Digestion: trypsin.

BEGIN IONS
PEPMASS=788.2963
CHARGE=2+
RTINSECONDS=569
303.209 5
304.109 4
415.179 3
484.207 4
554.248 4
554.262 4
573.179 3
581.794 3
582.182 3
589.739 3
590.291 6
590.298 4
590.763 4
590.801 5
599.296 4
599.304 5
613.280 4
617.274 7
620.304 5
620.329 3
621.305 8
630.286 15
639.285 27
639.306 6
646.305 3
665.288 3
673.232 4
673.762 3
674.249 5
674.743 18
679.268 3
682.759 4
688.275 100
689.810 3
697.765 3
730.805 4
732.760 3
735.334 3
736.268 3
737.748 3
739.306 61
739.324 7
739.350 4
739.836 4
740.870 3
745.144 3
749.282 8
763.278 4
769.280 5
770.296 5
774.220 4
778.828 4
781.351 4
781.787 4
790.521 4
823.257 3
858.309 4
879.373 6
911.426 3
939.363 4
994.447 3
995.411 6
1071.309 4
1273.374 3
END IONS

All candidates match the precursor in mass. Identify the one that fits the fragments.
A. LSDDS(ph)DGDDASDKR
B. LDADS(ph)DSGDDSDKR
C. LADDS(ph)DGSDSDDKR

Chosen: B (LDADS(ph)DSGDDSDKR).

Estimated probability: 0.99
Explained peaks:
| m/z | ion |
|---|---|
| 303.209 | y2+ |
| 415.179 | b4+ |
| 484.207 | b5-H3PO4+ |
| 582.182 | b5+ |
| 589.739 | y11-H3PO4++ |
| 620.304 | y5+ |
| 674.249 | y12++ |
| 682.759 | y13-H3PO4++ |
| 735.334 | y6+ |
| 739.306 | precursor-H3PO4++ |
| 823.257 | b8-H2O+ |
| 858.309 | b9-H3PO4+ |
| 879.373 | y8+ |
| 1071.309 | b10+ |
| 1273.374 | b12+ |